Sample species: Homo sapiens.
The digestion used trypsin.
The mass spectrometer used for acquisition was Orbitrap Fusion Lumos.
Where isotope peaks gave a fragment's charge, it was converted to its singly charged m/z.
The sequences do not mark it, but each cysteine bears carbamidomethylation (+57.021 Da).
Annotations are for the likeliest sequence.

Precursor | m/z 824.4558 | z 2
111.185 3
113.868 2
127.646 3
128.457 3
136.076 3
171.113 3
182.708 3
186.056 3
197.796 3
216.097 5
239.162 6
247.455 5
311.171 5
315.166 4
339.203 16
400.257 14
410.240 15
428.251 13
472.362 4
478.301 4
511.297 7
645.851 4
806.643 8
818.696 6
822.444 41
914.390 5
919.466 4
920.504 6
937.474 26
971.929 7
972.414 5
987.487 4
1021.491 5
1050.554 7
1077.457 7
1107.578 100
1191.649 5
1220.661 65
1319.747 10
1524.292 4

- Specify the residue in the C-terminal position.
  Lysine [K].

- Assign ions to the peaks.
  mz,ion
511.297,y4
822.444,y7 +PVD
937.474,y8 +D
1050.554,y9 +I
1107.578,y10 +G
1220.661,y11 +I
171.113,b2 +LG
428.251,b5 +ASV
919.466,y8-H2O
311.171,b4-H2O
410.240,b5-H2O
400.257,a5
216.097,internal-GAS
315.166,internal-GASV

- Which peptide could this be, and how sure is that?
  LGASVIGIDPVDENIK[+8.0142] (secure)